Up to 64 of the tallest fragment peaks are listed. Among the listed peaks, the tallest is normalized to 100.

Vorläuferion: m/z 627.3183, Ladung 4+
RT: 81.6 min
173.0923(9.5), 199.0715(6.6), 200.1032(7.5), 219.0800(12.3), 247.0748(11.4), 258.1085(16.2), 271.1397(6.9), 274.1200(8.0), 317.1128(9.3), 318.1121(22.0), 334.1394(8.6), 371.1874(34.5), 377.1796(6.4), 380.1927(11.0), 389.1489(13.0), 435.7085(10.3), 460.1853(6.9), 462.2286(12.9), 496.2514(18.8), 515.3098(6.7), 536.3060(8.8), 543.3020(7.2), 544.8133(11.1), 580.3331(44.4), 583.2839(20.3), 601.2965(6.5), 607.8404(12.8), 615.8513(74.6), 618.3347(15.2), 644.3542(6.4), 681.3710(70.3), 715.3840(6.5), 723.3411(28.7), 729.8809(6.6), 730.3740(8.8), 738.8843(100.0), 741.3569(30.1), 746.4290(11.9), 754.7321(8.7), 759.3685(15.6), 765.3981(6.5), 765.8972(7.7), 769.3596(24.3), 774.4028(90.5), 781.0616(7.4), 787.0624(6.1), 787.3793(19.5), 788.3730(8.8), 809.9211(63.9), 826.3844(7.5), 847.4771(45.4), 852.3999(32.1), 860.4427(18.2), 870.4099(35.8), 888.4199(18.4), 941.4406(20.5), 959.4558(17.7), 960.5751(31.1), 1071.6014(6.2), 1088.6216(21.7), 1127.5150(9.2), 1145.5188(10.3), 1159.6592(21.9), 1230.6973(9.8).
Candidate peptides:
1. EDLRSWTAADMAAQITKRKWE 99%
Modifications: none
Molecular formula: C109H172N32O34S
Precursor error: +0.3 ppm
Intensity explained: 78%
Cleavages seen: 15 of 20
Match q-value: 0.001
Residues the ladder does not order: E1-D2, L3-S5, Q14-I15, R18-K19
Peak annotations: int(TA) at 173.0923, int(AQ) at 200.1032, int(DM-28) at 219.0800, int(DM) at 247.0748, int(AAD) at 258.1085, int(AAQ) at 271.1397, int(SW) at 274.1200, int(ADM) at 318.1121, y(2) at 334.1394, int(AADM) at 389.1489, b(7)-18^2+ at 435.7085, b(4)-18 at 496.2514, y(8)-17^2+ at 536.3060, int(LRSW) at 543.3020, y(8)^2+ at 544.8133, y(9)^2+ at 580.3331, b(5)-18 at 583.2839, b(5) at 601.2965, y(10)^2+ at 615.8513, y(4) at 618.3347, y(11)^2+ at 681.3710, y(12)-18^2+ at 729.8809, y(12)-17^2+ at 730.3740, y(12)^2+ at 738.8843, y(5) at 746.4290, y(19)^3+ at 754.7321, y(13)-18^2+ at 765.3981, y(13)-17^2+ at 765.8972, b(6)-18 at 769.3596, y(13)^2+ at 774.4028, b(20)^3+ at 787.0624, b(6) at 787.3793, y(14)^2+ at 809.9211, y(6) at 847.4771, y(15)^2+ at 860.4427, b(7)-18 at 870.4099, b(7) at 888.4199, b(8)-18 at 941.4406, b(8) at 959.4558, y(8)-17 at 1071.6014, y(8) at 1088.6216, b(10)-18 at 1127.5150, b(10) at 1145.5188, y(9) at 1159.6592, y(10) at 1230.6973

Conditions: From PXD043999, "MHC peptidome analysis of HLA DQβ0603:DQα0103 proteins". The sample material stems from Homo sapiens. Sample conditions: material: EBV-transformed B cell line, HLA-DQ peptidome. Digestion enzyme: none used. The spectra come from Q Exactive, and fragmentation was by HCD.